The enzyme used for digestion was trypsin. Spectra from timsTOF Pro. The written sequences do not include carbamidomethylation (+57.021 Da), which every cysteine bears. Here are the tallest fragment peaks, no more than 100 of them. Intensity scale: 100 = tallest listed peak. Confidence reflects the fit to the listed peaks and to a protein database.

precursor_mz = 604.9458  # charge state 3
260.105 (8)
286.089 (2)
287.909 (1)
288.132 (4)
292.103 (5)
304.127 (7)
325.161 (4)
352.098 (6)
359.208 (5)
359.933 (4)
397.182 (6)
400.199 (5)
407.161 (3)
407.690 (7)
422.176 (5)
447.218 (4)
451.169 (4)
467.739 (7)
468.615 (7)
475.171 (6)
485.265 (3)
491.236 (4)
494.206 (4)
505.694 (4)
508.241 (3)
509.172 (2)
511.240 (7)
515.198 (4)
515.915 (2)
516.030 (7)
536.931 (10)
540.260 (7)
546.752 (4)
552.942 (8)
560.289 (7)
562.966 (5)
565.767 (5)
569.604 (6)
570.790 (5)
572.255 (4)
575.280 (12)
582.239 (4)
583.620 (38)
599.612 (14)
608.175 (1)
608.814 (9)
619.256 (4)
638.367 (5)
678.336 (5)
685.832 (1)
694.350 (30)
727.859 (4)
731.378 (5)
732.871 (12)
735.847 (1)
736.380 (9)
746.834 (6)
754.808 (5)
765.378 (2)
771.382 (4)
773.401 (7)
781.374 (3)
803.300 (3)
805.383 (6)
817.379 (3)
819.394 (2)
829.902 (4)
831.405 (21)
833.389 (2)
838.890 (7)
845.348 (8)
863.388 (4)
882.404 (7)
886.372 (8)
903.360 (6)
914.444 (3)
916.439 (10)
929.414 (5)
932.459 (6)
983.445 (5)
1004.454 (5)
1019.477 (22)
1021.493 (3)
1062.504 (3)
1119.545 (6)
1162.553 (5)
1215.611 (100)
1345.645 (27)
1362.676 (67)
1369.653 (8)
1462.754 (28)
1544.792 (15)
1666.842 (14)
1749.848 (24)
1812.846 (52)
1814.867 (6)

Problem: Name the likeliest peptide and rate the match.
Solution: M[Oxidation]GM[Oxidation]VFPVSTHNYELR
Estimated probability: 99%

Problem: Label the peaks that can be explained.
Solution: 352.10 is b3 | 407.69 is y6-NH3++ | 451.17 is b4 | 536.93 is y13+++ | 583.62 is parent-CH4SO+++ | 694.35 is y5 | 731.38 is y12++ | 754.81 is b13-NH3++ | 831.41 is y6 | 863.39 is b8-H2O | 914.44 is y7-H2O | 932.46 is y7 | 1019.48 is y8 | 1215.61 is y10 | 1345.65 is y11-NH3 | 1362.68 is y11 | 1812.85 is parent